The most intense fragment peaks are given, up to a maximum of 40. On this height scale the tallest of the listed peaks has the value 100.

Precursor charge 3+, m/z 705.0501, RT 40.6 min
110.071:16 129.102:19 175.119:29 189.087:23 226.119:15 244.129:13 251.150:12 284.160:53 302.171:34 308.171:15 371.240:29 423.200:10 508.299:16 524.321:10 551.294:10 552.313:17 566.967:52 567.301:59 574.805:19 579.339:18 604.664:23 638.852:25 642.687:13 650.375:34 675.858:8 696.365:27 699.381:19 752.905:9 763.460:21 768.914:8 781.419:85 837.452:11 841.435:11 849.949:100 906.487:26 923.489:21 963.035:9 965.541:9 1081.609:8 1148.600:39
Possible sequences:
  TSIIHGIDKPQC(+57.02)LAAHPVR (99%)
Modified residues: carbamidomethylation on C12; Chemical formula: C92H153N29O26S; Error: +1.1 ppm; Intensity explained: 82%; Bond coverage: 15 of 18; Species: Homo sapiens; Measured neutral mass: 2112.128 Da; Residues the ladder does not order: T1-S2, P10-Q11, P17-V18
Labelled peaks:
849.95 y15^2+
781.42 y14^2+
284.16 b3-H2O
1148.60 y10
302.17 b3
650.38 y6
175.12 y1
371.24 y3
696.37 y12^2+
906.49 y16^2+
638.85 y11^2+
189.09 b2
604.66 y16^3+
923.49 y8
763.46 y7
574.81 y10^2+
699.38 p-NH3^3+
579.34 y5
552.31 b5
110.07 immonium H
508.30 y4
308.17 internal IHG
226.12 internal PQ
244.13 internal DK
251.15 internal IH
837.45 b8
841.44 y15-NH3^2+
524.32 a5
423.20 internal HGID
752.91 y13^2+
963.04 y17^2+
965.54 b9

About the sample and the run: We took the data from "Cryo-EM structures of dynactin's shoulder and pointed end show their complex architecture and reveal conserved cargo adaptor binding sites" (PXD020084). The biological material was derived from Homo sapiens. Purified dynactin crosslinked with BS3, acetone precipitated, reduced, alkylated, Lys-C/trypsin digested; crosslinks enriched by SCX or peptide SEC fractionation; nanoLC on 50 cm EASY-Spray column, Orbitrap Fusion Lumos data-dependent acquisition. Experimental condition: run type: fraction series; material: purified dynactin complex from brain; treatment: BS3 crosslinking; dose: 1.5 mM BS3; time: 2 hours crosslinking at 4 °C; extract: strong cation exchange crosslink enrichment; fraction: SCX fractions 22-23. Peptides were produced with trypsin as the protease. The peptides were measured on Orbitrap Fusion Lumos.